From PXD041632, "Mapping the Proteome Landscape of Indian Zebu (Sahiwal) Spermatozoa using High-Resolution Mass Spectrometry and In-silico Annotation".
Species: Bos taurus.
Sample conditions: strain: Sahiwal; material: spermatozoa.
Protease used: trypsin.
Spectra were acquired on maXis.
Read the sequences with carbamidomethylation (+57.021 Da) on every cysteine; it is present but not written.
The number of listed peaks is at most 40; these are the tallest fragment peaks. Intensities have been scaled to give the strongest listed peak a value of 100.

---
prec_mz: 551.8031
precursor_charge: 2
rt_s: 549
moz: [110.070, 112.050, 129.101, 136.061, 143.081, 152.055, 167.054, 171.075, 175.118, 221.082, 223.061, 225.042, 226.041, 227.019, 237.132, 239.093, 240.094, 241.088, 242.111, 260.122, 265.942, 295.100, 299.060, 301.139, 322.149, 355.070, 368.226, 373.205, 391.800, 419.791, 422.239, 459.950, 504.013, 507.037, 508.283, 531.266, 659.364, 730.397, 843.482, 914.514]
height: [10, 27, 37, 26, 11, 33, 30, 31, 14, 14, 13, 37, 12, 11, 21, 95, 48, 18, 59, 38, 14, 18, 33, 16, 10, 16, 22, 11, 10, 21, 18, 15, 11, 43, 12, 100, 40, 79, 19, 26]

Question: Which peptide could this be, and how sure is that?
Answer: STALAKPQMR (99%)

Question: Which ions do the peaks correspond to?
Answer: 531.27 is y4 | 730.40 is y6 | 242.11 is b3-H2O | 659.36 is y5 | 260.12 is b3 | 171.08 is b2-H2O | 914.51 is y8 | 843.48 is y7 | 422.24 is y7++ | 175.12 is y1 | 508.28 is y9++ | 373.21 is b4

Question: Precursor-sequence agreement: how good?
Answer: Calc. m/z 551.8055, error -4.4 ppm.

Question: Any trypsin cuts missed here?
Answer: None.

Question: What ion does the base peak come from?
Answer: Assignment for m/z 531.266: y4, i.e. the last 4 residues (PQMR), charge 1+.

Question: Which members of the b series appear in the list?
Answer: b3 and b4.